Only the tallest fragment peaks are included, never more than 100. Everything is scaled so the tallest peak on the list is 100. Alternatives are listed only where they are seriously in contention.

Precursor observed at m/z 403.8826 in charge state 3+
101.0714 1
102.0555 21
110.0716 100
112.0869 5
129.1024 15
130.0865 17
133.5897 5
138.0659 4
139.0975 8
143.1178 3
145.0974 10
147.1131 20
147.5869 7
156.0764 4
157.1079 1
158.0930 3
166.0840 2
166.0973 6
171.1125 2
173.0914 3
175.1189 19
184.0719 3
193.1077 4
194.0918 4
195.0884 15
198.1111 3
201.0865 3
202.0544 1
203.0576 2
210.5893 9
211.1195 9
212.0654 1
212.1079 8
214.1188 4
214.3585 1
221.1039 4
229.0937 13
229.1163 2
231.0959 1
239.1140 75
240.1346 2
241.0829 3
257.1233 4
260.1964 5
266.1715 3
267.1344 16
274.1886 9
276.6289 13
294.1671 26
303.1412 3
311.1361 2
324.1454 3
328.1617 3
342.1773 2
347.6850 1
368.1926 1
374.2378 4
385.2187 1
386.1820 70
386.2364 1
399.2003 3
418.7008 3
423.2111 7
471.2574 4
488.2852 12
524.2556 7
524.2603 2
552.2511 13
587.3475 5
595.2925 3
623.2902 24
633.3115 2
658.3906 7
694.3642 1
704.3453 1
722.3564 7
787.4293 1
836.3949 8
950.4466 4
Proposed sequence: RHEEAVNNIK (secure)
Modified residues: none; Formula: C50H84N18O17; Error: -0.2 ppm; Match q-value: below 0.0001; Protein match: tRNA 5-hydroxyuridine methyltransferase (trmR, O32036); Protein positions: 90-99; Species: Bacillus subtilis
Marked peaks: 102.06 Imm-E, 110.07 Imm-H, 112.09 Imm-R-NH3, 129.10 y1-H2O+, 130.09 y1-NH3+, 143.12 int AV-CO, 147.11 y1+, 147.59 b2++, 171.11 int AV, 173.09 int EA-CO, 201.09 int EA, 212.11 b3++, 214.12 int VN, 229.09 int NN, 260.20 y2+, 266.17 a2+, 276.63 b4++, 294.17 b2+, 303.14 b5-H2O++, 328.16 int VNN, 342.18 int NNI, 374.24 y3+, 385.22 y7-H2O++, 399.20 int AVNN, 418.70 b7++, 423.21 b3+, 471.26 y4-NH3+, 488.29 y4+, 524.26 a4+, 552.25 b4+, 587.35 y5+, 595.29 a5+, 623.29 b5+, 658.39 y6+, 694.36 a6+, 704.35 b6-H2O+, 722.36 b6+, 787.43 y7+, 836.39 b7+, 950.45 b8+

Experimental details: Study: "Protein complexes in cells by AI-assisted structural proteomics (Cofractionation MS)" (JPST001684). Material from Bacillus subtilis subsp. subtilis str. 168 was analysed. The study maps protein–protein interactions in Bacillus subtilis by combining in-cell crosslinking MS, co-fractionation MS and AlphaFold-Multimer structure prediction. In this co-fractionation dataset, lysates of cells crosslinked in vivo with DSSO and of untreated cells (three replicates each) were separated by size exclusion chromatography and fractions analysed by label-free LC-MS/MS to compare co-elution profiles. Recorded for this sample: strain: 168. For digestion, trypsin was used. Note that the instrument was Q Exactive.